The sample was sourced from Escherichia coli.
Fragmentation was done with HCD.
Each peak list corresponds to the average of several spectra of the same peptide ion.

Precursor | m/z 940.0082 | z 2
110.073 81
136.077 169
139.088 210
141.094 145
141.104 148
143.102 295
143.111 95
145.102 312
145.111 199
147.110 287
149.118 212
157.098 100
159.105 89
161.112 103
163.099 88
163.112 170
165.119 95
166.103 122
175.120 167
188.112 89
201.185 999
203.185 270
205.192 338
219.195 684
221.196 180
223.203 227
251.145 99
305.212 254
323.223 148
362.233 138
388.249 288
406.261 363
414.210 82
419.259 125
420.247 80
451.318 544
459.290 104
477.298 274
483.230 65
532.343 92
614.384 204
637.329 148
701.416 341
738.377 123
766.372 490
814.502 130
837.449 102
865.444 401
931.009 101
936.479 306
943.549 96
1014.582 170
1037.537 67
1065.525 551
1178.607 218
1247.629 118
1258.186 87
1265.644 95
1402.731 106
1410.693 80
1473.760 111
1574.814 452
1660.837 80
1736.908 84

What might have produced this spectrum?
[+304.2054]-TAC[+57.0215]EVAEISYK[+304.2054] [99%]

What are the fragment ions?
136.077: imm(Y) | 305.212: cleaved tag | 406.261: b1 | 451.318: y1 | 459.290: b2-H2O | 477.298: b2 | 614.384: y2 | 637.329: b3 | 701.416: y3 | 738.377: a4 | 766.372: b4 | 814.502: y4 | 837.449: a5 | 865.444: b5 | 931.009: parent-H2O++ | 936.479: b6 | 943.549: y5 | 1014.582: y6 | 1037.537: a7 | 1065.525: b7 | 1178.607: b8 | 1247.629: b9-H2O | 1265.644: b9 | 1402.731: y9 | 1410.693: b10-H2O | 1473.760: y10